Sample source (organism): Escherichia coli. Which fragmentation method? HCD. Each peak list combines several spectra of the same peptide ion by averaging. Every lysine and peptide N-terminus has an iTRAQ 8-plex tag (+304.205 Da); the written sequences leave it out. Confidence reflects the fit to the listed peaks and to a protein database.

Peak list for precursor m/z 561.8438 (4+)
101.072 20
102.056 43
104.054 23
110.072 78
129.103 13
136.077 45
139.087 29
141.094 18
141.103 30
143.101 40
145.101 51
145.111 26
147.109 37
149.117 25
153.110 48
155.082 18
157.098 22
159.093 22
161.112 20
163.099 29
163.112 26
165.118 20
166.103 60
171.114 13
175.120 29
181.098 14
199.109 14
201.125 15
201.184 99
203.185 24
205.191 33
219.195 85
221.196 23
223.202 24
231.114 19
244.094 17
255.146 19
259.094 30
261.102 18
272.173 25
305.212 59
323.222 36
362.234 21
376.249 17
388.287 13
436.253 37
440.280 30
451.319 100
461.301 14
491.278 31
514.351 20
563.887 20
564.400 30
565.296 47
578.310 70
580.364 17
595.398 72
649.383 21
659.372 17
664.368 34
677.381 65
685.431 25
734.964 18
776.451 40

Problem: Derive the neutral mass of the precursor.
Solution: Mass (neutral) 2243.346 Da, computed as (m/z − 1.00728) × 4.

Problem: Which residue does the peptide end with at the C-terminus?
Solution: The residue is arginine (R).

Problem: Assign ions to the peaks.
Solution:
102.056,immonium E
175.120,y1
255.146,y2-NH3
272.173,y2
305.212,cleaved tag
362.234,b1
491.278,b2
514.351,y6++
563.887,y7++
578.310,b3
595.398,y5
649.383,a4
659.372,b4-H2O
677.381,b4
685.431,y9++
734.964,y10++
776.451,b5

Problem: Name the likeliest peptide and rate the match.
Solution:
  GESVVVNEVKPLLPR | very strong

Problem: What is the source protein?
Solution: Cyclic di-GMP-binding protein (bcsB, P37652), residues 341 to 355.

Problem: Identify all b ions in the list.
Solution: b1, b2, b3, b4 and b5.

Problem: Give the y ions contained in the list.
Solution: y1, y2, y5, y6, y7, y9 and y10.

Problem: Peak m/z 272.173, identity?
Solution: m/z 272.173 represents y2, namely the last 2 residues (PR), charge 1+.